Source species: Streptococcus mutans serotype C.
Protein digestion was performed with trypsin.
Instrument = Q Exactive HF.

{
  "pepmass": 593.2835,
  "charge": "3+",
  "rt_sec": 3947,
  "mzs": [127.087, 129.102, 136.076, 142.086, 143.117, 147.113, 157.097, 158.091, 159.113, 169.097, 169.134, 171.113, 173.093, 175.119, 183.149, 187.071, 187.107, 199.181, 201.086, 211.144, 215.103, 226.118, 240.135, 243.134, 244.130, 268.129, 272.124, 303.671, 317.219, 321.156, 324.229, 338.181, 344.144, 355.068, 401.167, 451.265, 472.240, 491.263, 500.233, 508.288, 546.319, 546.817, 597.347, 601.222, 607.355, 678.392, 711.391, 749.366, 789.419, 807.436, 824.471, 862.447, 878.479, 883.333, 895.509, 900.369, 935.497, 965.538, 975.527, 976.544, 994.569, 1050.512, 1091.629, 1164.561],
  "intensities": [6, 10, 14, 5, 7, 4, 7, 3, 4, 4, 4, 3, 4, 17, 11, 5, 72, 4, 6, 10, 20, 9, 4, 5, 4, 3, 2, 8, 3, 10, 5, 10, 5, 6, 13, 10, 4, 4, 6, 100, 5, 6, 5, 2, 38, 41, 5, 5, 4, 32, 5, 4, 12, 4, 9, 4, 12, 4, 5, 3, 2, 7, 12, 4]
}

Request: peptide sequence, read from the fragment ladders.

Converting the precursor at m/z 593.2835 (3+) to neutral mass gives 1776.829 Da.

Start at 19.018 (water plus a proton) and follow the y series from the C-terminus:
y1 175.119: +156.101 = R
y2 338.181: +163.062 = Y
y3 451.265: +113.084 = L/I
y4 508.288: +57.023 = G
y5 607.355: +99.067 = V
y6 678.392: +71.037 = A
y7 807.436: +129.044 = E
y8 878.479: +71.043 = A
y9 935.497: +57.018 = G
y10 1050.512: +115.015 = possibly D
y11 1164.561: +114.049 = N
Beyond the last y ion, up to the whole peptide (MH+): 613.27 = a gap, not read here

b-ion ladder, read starting at the N-terminus, from a single proton (1.007):
b2 215.103: +214.096 = possibly D + V
b3 344.144: +129.041 = E
b4 401.167: +57.023 = G
b5 500.233: +99.066 = V
b 900.369: +400.136 = a gap, not read here

From b 500.233, y 1164.561 and the neutral mass: 114.05 = N

From these steps alone: <gap 214.096>EGVNN<gap 115.015>GAEAVGLYR. Leu and Ile weigh the same, so both are written L.

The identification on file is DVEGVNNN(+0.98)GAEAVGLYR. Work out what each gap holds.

214.096 Da is DV, whose residues add up to 214.095.
115.015 Da is N(+0.98), whose residues add up to 115.027.
The whole peptide comes to 1776.828 Da, against 1776.829 measured.

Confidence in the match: highly likely
Not ruled out: DVEGVNN(+0.98)NGAEAVGLYR (less likely)
Fragment matches for the first candidate: 175.119 [y1], 338.181 [y2], 451.265 [y3], 508.288 [y4], 607.355 [y5], 678.392 [y6], 807.436 [y7], 878.479 [y8], 935.497 [y9], 1050.512 [y10], 1164.561 [y11], 215.103 [b2], 344.144 [b3], 401.167 [b4], 500.233 [b5], 900.369 [b9], 158.091 [y1-NH3], 321.156 [y2-NH3], 491.263 [y4-NH3], 789.419 [y7-H2O], 883.333 [b9-NH3], 187.107 [a2], 472.240 [a5], 129.102 [GV-CO internal], 143.117 [AV-CO internal], 157.097 [GV internal], 171.113 [AV internal], 173.093 [AE-CO internal], 187.071 [EG internal], 201.086 [AE internal], 272.124 [AEA internal], 136.076 [imm Y]